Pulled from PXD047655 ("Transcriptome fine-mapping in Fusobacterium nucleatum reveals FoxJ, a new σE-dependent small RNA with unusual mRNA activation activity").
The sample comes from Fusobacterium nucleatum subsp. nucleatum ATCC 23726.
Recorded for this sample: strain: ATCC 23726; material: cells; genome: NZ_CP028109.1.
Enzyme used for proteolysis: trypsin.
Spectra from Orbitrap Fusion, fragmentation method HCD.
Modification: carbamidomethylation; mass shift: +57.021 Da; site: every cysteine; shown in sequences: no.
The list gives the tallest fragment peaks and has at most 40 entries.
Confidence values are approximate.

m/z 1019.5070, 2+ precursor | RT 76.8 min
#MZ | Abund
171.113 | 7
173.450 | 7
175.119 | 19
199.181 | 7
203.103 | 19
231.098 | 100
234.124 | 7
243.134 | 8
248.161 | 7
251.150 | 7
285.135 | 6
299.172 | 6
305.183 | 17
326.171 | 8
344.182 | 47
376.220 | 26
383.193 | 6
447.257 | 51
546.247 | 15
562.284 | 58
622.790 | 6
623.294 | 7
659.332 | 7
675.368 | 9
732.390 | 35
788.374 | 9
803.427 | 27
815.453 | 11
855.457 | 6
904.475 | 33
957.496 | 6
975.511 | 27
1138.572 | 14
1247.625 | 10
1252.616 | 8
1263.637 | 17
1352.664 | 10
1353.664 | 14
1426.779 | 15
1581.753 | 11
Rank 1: TELLGGNTNYATAGLN(deam)AAGTK
Match confidence: 99%
Elemental formula: C86H140N24O33
Share of listed intensity explained: 75%
Backbone bonds with an ion: 16 of 20
Species: Fusobacterium nucleatum
Precursor neutral mass: 2036.999 Da
Annotated peaks:
b2 231.098
y6 562.284
y5 447.257
b3 344.182
y8 732.390
y10 904.475
y11 975.511
y9 803.427
y4 376.220
a2 203.103
y3 305.183
y12 1138.572
y14 1353.664
y17 1581.753
y7 675.368
b3-H2O 326.171
int. EL 243.134
y13 1252.616
int. LG 171.113
y2 248.161
y11-H2O 957.496